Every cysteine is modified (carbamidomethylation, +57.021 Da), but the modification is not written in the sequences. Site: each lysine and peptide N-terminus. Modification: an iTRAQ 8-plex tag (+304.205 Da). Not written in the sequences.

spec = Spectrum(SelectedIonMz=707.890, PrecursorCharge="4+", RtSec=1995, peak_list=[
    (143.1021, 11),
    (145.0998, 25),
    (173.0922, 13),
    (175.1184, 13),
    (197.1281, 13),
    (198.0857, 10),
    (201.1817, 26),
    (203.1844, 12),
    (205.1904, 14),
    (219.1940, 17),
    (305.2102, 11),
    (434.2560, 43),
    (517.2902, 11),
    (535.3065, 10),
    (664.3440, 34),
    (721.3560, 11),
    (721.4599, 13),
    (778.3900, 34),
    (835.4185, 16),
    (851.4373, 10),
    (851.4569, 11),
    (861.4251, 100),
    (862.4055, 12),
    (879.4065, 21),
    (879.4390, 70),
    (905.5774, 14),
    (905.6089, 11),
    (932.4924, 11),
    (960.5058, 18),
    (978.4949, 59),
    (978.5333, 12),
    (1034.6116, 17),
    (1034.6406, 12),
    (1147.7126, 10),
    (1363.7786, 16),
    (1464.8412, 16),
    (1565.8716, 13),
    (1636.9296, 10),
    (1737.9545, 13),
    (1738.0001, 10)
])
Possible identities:
1. ETEGGTVLTATTSELEAINKR (confident, 99%)
Explained intensity: 70% | Bonds covered: 17 of 20 | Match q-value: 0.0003 | Source protein: Structural maintenance of chromosomes protein (SMC3, A0ABI7W0R9) | Neutral mass: 2827.531 Da
Marked peaks: internal-TA 173.0922 | y1 175.1184 | intact tag 305.2102 | b1 434.2560 | b2-18 517.2902 | b2 535.3065 | b3 664.3440 | b4 721.3560 | y3 721.4599 | b5 778.3900 | a6 851.4373 | b6-18 861.4251 | b6 879.4390 | y5 905.5774 | b7-18 960.5058 | b7 978.4949 | y6 1034.6116 | y7 1147.7126 | y9 1363.7786 | y10 1464.8412 | y11 1565.8716 | y12 1636.9296 | y13 1737.9545

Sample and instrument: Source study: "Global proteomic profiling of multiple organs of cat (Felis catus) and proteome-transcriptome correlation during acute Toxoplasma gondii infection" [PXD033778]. The analysed material came from Felis catus. Experimental condition: time: 7 days post-infection. Protein cleavage by trypsin. The mass spectrometer used for acquisition was TripleTOF 5600.